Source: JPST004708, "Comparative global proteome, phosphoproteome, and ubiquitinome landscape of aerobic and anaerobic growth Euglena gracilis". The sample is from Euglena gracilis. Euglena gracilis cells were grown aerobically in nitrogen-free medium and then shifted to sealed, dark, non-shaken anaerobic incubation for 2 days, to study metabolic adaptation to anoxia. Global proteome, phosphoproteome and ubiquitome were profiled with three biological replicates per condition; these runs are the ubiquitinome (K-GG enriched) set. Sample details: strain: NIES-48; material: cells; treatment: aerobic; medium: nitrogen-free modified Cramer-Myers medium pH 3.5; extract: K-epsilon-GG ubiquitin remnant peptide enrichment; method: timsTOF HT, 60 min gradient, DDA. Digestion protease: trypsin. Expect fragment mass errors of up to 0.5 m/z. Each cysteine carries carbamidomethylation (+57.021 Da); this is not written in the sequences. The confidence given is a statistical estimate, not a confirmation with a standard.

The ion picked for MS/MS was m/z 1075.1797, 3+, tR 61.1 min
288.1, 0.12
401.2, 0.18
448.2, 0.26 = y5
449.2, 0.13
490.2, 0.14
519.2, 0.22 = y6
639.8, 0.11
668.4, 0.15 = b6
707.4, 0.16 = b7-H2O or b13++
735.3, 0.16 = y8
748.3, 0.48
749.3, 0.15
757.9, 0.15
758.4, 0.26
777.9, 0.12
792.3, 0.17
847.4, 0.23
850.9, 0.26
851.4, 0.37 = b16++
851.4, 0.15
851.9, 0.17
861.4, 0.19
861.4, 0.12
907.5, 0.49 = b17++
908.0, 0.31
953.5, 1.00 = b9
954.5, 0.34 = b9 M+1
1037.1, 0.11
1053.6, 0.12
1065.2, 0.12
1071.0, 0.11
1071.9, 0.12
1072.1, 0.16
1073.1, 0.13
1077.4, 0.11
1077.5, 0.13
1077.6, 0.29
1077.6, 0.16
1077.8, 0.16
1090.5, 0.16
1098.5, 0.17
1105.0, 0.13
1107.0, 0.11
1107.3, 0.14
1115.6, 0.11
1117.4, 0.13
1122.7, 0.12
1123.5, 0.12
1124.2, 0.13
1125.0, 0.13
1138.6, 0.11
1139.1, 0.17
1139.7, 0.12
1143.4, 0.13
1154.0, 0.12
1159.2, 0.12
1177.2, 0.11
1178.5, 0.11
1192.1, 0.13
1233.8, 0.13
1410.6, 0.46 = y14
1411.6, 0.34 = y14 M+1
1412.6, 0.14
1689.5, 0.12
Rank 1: WLGPLTGEVPSYLTGELPGDYGWDTAGLGSD, toss-up, 60% or anything else, toss-up, 40%